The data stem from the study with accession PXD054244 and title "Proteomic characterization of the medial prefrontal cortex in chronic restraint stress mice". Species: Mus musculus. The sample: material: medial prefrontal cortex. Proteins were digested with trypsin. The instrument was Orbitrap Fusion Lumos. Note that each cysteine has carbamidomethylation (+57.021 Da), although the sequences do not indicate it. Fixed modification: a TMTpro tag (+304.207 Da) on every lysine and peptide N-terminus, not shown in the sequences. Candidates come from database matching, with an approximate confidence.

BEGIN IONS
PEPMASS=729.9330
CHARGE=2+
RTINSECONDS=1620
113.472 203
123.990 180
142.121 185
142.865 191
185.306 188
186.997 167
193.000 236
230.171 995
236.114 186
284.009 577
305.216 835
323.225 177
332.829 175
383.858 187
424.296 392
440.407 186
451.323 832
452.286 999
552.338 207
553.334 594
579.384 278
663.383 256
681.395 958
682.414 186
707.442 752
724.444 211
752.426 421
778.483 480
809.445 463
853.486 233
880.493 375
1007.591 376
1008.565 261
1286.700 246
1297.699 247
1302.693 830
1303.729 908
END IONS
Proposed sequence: FTQAGAQK
Est. probability: 0.99
Competing matches: none
Modifications: only the fixed ones
Chemical formula: C53[13C]14H109N13[15N]4O18
Explained intensity: 53%
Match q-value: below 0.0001
Neutral mass: 1457.851 Da
Order not fixed by the main ion series: none
Identified fragments: cleaved tag 305.216, a(1) 424.296, y(1) 451.323, b(1) 452.286, b(2) 553.334, y(2) 579.384, b(3)-H2O 663.383, b(3) 681.395, y(4) 707.442, b(4) 752.426, y(5) 778.483, b(5) 809.445, b(6) 880.493, y(7) 1007.591